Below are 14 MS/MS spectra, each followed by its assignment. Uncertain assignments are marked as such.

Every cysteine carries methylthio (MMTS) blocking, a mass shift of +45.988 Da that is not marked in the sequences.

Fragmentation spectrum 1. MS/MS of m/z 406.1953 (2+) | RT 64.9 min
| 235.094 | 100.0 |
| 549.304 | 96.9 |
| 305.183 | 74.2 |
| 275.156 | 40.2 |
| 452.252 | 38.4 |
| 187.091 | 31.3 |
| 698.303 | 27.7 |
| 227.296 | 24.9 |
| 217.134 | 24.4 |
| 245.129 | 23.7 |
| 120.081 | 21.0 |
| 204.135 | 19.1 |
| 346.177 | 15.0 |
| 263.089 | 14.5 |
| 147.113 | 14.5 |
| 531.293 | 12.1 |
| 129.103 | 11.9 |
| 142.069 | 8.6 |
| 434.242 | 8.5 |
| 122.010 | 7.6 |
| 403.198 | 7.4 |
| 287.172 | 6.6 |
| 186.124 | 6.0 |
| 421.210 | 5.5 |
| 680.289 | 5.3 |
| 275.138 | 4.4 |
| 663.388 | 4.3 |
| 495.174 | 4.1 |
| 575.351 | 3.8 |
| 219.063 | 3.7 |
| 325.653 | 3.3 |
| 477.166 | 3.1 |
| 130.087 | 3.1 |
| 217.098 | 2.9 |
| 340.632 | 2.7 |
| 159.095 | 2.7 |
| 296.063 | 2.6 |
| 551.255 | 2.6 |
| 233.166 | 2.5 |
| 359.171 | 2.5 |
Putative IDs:
* ICPFTGK (99%)
Intensity explained: 83% | Measured neutral mass: 810.376 Da
Explained peaks: 120.081 [imm. F], 129.103 [y1-18], 130.087 [y1-17], 147.113 [y1], 186.124 [y2-18], 204.135 [y2], 217.134 [internal PF-28], 235.094 [a2], 245.129 [internal PF], 263.089 [b2], 275.156 [y5^2], 287.172 [y3-18], 305.183 [y3], 346.177 [internal PFT], 403.198 [internal PFTG], 434.242 [y4-18], 452.252 [y4], 495.174 [internal CPFT], 531.293 [y5-18], 549.304 [y5], 680.289 [y6-18], 698.303 [y6]

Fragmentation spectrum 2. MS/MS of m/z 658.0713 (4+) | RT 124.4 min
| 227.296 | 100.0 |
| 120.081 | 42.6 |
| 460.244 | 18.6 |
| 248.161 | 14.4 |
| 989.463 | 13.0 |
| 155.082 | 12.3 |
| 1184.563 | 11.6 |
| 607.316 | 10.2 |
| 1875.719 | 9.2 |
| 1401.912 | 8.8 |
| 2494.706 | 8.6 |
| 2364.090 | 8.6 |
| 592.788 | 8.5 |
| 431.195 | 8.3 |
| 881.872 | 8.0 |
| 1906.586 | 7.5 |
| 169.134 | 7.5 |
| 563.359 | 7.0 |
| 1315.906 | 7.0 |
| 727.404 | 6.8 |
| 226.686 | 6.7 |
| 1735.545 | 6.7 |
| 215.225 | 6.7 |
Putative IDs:
* YPIGVASEGDITELPGFEFFPDTK (60%)
Measured neutral mass: 2628.256 Da
Explained peaks: 120.081 [imm. F], 248.161 [y2], 431.195 [internal PGFE], 460.244 [y4], 592.788 [y10^2], 607.316 [y5], 989.463 [b10], 1184.563 [y10], 2364.090 [b22-18]

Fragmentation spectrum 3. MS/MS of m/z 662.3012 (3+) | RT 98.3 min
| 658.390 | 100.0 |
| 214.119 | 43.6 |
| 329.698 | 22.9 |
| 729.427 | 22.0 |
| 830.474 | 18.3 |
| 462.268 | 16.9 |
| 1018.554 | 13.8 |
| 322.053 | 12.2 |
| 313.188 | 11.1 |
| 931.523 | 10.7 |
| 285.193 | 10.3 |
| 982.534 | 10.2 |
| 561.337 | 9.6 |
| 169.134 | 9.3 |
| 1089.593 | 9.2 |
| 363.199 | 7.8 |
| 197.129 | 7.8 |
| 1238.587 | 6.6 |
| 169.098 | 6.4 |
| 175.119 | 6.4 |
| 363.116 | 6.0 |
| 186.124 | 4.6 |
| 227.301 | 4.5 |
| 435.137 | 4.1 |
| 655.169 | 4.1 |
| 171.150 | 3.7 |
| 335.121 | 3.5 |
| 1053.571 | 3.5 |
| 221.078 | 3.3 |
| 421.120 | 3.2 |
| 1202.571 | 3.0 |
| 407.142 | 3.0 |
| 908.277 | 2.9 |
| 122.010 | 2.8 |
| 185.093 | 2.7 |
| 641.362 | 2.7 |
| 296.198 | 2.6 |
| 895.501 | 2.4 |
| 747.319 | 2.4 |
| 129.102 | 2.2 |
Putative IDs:
* GGVVCGDLCASTTAPVVSTR (99%)
Intensity explained: 86% | Measured neutral mass: 1983.882 Da
Explained peaks: 169.098 [internal AP], 169.134 [internal PV-28], 175.119 [y1], 186.124 [a3], 197.129 [internal PV], 214.119 [b3], 285.193 [a4], 296.198 [internal PVV], 313.188 [b4], 322.053 [internal CGD], 329.698 [y6^2], 363.199 [y3], 421.120 [internal VCGD], 435.137 [internal CGDL], 462.268 [y4], 561.337 [y5], 641.362 [y6-17], 658.390 [y6], 729.427 [y7], 747.319 [b8], 830.474 [y8], 931.523 [y9], 1018.554 [y10], 1089.593 [y11], 1238.587 [y12]

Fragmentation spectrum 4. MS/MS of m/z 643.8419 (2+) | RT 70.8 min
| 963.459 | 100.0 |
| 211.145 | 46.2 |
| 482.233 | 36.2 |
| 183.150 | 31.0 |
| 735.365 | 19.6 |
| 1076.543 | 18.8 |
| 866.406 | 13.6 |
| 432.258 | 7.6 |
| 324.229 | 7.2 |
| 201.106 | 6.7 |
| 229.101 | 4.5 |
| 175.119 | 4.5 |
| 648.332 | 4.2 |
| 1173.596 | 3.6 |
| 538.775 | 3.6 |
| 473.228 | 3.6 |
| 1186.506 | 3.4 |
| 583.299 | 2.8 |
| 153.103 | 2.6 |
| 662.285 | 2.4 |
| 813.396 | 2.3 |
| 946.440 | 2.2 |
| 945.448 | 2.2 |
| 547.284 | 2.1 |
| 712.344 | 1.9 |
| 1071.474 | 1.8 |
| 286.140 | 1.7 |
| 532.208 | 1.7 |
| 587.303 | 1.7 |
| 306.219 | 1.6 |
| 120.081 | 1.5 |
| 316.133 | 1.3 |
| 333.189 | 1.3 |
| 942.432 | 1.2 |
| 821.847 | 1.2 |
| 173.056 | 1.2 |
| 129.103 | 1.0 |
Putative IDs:
* LPLPMSTDVASR (99%)
Intensity explained: 93% | Protein match: Sorting nexin 2A (SNX2A, Q8L5Z7) | Measured neutral mass: 1285.669 Da
Explained peaks: 175.119 [y1], 183.150 [a2], 201.106 [internal PM-28], 211.145 [b2], 229.101 [internal PM], 286.140 [internal DVA], 306.219 [b3-18], 316.133 [internal PMS], 324.229 [b3], 333.189 [y3], 432.258 [y4], 473.228 [y9-18^2], 482.233 [y9^2], 532.208 [internal PMSTD], 538.775 [y10^2], 547.284 [y5], 587.303 [y11^2], 648.332 [y6], 735.365 [y7], 866.406 [y8], 945.448 [y9-18], 946.440 [y9-17], 963.459 [y9], 1076.543 [y10], 1173.596 [y11]

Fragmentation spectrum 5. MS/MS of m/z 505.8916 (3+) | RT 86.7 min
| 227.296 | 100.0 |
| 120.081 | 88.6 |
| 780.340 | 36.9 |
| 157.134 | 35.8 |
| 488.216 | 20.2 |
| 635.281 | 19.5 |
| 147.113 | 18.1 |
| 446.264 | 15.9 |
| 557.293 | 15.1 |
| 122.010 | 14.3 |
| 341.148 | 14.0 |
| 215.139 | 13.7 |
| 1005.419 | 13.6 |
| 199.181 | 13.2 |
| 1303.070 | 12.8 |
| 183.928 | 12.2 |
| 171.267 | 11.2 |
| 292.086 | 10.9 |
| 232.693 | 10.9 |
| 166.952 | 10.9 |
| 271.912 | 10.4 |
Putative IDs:
* FPENFTGCQDLAK (90%)
Intensity explained: 46% | Protein match: Photosystem I reaction center subunit N, chloroplastic (PSAN, P49107) | Measured neutral mass: 1514.653 Da
Explained peaks: 120.081 [imm. F], 147.113 [y1], 341.148 [internal PEN], 446.264 [y4], 488.216 [b4], 557.293 [y5-17], 635.281 [b5], 780.340 [y7]

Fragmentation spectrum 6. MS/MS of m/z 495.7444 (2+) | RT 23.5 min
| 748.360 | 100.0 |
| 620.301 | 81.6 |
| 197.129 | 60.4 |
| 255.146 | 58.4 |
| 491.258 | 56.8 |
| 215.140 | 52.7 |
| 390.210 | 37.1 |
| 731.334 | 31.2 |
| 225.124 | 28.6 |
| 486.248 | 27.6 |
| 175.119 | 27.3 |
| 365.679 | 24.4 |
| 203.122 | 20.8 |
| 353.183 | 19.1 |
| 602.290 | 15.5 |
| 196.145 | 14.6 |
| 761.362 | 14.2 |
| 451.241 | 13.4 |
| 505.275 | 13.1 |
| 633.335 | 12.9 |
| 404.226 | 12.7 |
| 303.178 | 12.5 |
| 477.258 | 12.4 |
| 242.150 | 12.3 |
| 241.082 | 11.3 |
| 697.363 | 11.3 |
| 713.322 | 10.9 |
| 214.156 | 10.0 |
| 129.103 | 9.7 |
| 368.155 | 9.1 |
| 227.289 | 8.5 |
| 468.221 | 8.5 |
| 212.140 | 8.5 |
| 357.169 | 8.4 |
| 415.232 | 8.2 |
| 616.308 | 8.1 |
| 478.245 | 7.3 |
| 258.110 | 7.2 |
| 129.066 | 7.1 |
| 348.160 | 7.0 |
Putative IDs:
* ELQETSQR (99%)
Intensity explained: 57% | Measured neutral mass: 989.474 Da
Explained peaks: 175.119 [y1], 214.156 [internal LQ-28], 215.140 [a2], 225.124 [b2-18], 242.150 [internal LQ], 258.110 [internal QE], 303.178 [y2], 353.183 [b3-18], 365.679 [y6-18^2], 390.210 [y3], 491.258 [y4], 602.290 [y5-18], 620.301 [y5], 731.334 [y6-17], 748.360 [y6]

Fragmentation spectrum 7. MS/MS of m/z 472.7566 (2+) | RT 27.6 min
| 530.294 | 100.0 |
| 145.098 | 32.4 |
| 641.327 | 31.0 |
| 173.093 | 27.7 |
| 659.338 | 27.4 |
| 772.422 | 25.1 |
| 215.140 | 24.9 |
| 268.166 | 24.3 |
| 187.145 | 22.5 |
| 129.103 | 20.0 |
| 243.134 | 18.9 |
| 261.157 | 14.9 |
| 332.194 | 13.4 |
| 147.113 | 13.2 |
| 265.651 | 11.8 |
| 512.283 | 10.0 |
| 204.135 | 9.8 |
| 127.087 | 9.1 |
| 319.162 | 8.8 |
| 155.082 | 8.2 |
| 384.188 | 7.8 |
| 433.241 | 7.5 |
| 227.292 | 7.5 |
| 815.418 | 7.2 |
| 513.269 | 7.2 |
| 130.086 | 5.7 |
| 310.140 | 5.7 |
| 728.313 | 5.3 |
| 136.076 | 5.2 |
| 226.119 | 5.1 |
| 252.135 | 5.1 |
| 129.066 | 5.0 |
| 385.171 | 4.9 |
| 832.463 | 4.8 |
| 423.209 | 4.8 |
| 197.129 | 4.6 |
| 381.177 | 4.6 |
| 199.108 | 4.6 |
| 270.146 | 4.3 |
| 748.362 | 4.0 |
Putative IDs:
* ATIEPTANK (99%)
Intensity explained: 84% | Measured neutral mass: 943.499 Da
Explained peaks: 129.103 [y1-18], 130.086 [y1-17], 145.098 [a2], 147.113 [y1], 155.082 [b2-18], 173.093 [b2], 187.145 [internal TI-28], 197.129 [internal TI-18], 199.108 [internal PT], 215.140 [internal TI], 243.134 [internal IE], 252.135 [internal PTA-18], 261.157 [y2], 265.651 [y5^2], 268.166 [b3-18], 270.146 [internal PTA], 332.194 [y3], 384.188 [internal PTAN], 433.241 [y4], 512.283 [y5-18], 513.269 [y5-17], 530.294 [y5], 641.327 [y6-18], 659.338 [y6], 772.422 [y7]

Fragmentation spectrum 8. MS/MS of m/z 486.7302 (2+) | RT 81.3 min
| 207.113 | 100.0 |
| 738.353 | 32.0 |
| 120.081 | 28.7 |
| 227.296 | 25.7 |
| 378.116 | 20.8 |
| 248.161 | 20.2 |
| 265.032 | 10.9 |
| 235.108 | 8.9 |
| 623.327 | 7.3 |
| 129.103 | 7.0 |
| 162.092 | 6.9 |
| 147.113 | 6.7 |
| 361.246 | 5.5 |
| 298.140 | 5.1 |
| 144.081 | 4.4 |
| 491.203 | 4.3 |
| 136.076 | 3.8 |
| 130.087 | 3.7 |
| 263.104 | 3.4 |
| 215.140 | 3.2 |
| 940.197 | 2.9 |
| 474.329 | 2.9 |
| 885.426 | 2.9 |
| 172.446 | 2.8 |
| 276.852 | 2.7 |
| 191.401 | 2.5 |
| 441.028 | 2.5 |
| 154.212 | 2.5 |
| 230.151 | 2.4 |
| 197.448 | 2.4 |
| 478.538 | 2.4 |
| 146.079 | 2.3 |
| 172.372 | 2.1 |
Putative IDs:
* SFDCLITK (99%)
Intensity explained: 79% | Measured neutral mass: 971.446 Da
Explained peaks: 120.081 [imm. F], 129.103 [y1-18], 130.087 [y1-17], 147.113 [y1], 207.113 [a2], 215.140 [internal IT], 230.151 [y2-18], 235.108 [b2], 248.161 [y2], 263.104 [internal FD], 265.032 [internal DC], 361.246 [y3], 378.116 [internal DCL], 474.329 [y4], 491.203 [internal DCLI], 623.327 [y5], 738.353 [y6], 885.426 [y7]

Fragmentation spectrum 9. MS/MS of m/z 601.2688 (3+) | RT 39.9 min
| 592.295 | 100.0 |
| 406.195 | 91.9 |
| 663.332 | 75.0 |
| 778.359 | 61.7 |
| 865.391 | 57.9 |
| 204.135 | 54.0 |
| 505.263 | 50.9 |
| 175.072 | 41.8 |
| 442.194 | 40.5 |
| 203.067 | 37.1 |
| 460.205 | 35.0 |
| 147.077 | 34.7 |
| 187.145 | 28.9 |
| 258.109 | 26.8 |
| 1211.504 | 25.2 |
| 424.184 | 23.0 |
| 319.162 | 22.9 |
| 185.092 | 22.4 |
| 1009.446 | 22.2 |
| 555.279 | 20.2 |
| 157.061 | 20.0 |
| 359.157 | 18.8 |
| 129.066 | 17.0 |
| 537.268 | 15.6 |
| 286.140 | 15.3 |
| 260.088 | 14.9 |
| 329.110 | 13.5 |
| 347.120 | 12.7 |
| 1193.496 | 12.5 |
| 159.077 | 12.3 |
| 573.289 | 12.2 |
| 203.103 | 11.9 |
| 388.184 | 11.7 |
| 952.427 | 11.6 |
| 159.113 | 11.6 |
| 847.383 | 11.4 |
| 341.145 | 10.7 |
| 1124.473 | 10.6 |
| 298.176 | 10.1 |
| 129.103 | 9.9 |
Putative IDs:
* SSTTTISDGSSDASVSDGK (99%)
Intensity explained: 82% | Measured neutral mass: 1800.785 Da
Explained peaks: 129.103 [y1-18], 147.077 [a2], 157.061 [b2-18], 159.077 [internal AS], 175.072 [b2], 185.092 [internal TT-18], 203.067 [internal SD], 203.103 [internal TT], 204.135 [y2], 258.109 [b3-18], 260.088 [internal SDG], 319.162 [y3], 347.120 [internal SDGS], 359.157 [b4-18], 388.184 [y4-18], 406.195 [y4], 460.205 [b5-18], 505.263 [y5], 573.289 [b6-18], 592.295 [y6], 663.332 [y7], 778.359 [y8], 847.383 [y9-18], 865.391 [y9], 952.427 [y10], 1009.446 [y11], 1124.473 [y12], 1193.496 [y13-18], 1211.504 [y13]

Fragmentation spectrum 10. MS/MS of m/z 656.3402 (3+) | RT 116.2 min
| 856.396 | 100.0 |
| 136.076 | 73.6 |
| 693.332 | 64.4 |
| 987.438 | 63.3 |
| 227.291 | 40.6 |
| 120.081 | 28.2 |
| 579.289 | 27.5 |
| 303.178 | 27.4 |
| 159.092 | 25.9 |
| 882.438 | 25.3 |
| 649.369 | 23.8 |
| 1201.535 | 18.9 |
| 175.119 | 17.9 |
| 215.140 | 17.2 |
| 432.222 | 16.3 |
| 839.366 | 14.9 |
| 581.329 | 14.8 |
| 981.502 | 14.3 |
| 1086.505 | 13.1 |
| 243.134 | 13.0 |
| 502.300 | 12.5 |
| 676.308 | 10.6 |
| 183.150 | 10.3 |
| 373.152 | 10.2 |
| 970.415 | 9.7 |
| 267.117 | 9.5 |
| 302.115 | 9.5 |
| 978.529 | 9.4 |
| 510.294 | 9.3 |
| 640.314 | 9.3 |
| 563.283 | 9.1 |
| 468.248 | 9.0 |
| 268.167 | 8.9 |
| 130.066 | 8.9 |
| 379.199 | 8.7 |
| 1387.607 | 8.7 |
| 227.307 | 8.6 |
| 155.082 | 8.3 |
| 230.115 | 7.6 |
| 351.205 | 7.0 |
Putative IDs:
* TQSFVPSELSEIFGGQLK (90%)
Intensity explained: 11% | Measured neutral mass: 1965.999 Da
Explained peaks: 120.081 [imm. F], 230.115 [b2], 502.300 [y5], 563.283 [b5], 649.369 [y6], 978.529 [y9]

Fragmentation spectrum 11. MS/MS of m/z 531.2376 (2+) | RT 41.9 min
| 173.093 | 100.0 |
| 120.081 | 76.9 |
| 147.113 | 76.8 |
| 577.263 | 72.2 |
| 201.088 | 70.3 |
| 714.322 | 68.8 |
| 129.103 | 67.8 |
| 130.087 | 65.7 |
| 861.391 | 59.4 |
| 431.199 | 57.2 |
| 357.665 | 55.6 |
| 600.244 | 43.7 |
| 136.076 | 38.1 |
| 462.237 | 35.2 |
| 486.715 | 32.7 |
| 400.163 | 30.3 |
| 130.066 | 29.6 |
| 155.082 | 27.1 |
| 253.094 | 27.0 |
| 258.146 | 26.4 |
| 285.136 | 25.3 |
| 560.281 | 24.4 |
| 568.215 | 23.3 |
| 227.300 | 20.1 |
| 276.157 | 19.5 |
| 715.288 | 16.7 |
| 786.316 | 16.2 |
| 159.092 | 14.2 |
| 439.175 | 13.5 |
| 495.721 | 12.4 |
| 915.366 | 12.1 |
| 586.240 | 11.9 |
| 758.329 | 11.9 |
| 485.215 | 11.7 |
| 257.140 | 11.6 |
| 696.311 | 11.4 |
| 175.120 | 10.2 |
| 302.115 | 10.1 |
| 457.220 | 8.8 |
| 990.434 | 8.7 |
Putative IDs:
* AEFHDWEK (99%)
Intensity explained: 88% | Measured neutral mass: 1060.461 Da
Explained peaks: 120.081 [imm. F], 129.103 [y1-18], 130.087 [y1-17], 147.113 [y1], 159.092 [imm. W], 173.093 [a2], 201.088 [b2], 253.094 [internal HD], 257.140 [internal FH-28], 258.146 [y2-18], 276.157 [y2], 285.136 [internal FH], 302.115 [internal DW], 357.665 [y5^2], 400.163 [internal FHD], 431.199 [y6^2], 439.175 [internal HDW], 457.220 [a4], 462.237 [y3], 485.215 [b4], 486.715 [y7-18^2], 495.721 [y7^2], 568.215 [internal HDWE], 577.263 [y4], 586.240 [internal FHDW], 600.244 [b5], 696.311 [y5-18], 714.322 [y5], 758.329 [a6], 786.316 [b6], 861.391 [y6], 915.366 [b7], 990.434 [y7]

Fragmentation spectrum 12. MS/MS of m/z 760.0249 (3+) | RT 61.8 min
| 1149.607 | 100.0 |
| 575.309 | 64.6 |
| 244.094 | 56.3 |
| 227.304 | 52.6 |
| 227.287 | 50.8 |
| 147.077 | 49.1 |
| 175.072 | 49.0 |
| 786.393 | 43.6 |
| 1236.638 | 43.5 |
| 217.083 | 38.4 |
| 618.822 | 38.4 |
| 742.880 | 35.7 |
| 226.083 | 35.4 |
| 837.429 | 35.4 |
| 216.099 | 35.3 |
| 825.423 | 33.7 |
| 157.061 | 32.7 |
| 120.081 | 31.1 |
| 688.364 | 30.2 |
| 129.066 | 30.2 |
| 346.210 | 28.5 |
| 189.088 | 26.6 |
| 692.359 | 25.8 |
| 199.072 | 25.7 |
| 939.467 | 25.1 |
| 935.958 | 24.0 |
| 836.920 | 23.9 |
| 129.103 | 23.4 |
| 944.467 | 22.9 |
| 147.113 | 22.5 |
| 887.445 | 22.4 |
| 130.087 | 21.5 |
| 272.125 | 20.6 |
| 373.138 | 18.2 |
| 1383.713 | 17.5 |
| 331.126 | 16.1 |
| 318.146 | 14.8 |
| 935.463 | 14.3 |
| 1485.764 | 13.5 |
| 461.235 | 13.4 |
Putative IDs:
* SSSENTTSTFSPLNHLNDAQK (99%)
Intensity explained: 81% | Measured neutral mass: 2277.053 Da
Explained peaks: 120.081 [imm. F], 129.103 [y1-18], 130.087 [y1-17], 147.077 [a2], 147.113 [y1], 157.061 [b2-18], 175.072 [b2], 189.088 [internal TS], 199.072 [internal SE-18], 216.099 [internal NT], 217.083 [internal SE], 244.094 [b3-18], 331.126 [internal SEN], 346.210 [y3], 373.138 [b4-18], 461.235 [y4], 575.309 [y10^2], 618.822 [y11^2], 688.364 [y6], 692.359 [y12^2], 742.880 [y13^2], 786.393 [y14^2], 825.423 [y7], 836.920 [y15^2], 887.445 [y16^2], 935.463 [y17-18^2], 935.958 [y17-17^2], 939.467 [y8], 944.467 [y17^2], 1149.607 [y10], 1236.638 [y11], 1383.713 [y12]

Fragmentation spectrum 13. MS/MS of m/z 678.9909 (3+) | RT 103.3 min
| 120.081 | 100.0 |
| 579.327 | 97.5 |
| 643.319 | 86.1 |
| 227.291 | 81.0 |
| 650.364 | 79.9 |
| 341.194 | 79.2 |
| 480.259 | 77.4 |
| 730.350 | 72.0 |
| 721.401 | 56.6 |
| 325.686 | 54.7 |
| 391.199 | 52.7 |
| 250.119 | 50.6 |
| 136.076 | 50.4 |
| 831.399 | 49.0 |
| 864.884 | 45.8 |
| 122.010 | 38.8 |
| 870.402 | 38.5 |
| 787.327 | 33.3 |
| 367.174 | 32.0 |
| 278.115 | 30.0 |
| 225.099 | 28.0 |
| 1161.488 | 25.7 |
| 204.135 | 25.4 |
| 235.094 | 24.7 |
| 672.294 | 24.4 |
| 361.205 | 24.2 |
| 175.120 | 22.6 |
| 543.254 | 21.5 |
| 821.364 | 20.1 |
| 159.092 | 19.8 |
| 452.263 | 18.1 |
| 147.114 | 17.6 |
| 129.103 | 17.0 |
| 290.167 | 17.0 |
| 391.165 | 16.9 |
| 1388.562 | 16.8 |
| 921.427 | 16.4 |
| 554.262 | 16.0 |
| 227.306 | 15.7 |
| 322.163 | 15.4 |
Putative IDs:
* NYLYIFGGEFTSPNQER (90%)
Intensity explained: 35% | Measured neutral mass: 2033.951 Da
Explained peaks: 120.081 [imm. F], 136.076 [imm. Y], 175.120 [y1], 250.119 [a2], 278.115 [b2], 322.163 [y5^2], 391.165 [internal FGGE], 391.199 [b3], 554.262 [b4], 643.319 [y5], 730.350 [y6], 831.399 [y7]

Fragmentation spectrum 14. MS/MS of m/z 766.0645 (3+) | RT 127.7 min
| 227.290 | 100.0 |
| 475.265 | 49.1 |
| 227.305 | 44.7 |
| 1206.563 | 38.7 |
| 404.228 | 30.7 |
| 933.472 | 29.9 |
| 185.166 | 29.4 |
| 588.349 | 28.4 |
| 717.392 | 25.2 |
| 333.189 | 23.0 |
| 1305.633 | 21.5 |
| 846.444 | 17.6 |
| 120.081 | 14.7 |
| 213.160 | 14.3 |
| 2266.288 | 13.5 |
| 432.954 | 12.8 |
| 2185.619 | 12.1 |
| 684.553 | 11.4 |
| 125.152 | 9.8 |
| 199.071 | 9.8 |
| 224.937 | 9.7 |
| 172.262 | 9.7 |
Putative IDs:
* LVFGFLNSLVGSESEELAAASR (90%)
Intensity explained: 58% | Protein match: Protein disulfide isomerase-like 1-3 (PDIL1-3, Q8VX13) | Measured neutral mass: 2295.172 Da
Explained peaks: 120.081 [imm. F], 185.166 [a2], 213.160 [b2], 333.189 [y3], 404.228 [y4], 475.265 [y5], 588.349 [y6], 717.392 [y7], 846.444 [y8], 933.472 [y9], 1206.563 [y12], 1305.633 [y13]

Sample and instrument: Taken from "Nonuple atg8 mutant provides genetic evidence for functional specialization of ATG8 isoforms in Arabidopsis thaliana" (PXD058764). The analysed material came from Arabidopsis thaliana. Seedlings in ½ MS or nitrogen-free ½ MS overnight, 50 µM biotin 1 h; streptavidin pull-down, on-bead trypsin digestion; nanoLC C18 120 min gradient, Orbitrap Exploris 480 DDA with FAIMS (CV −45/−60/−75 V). Experimental condition: strain: Col-0; material: seedlings, 7-day-old; extract: streptavidin pull-down of biotinylated proteins, on-bead trypsin digest. Digested with trypsin. The spectra come from Orbitrap Exploris 480, and fragmentation was by HCD.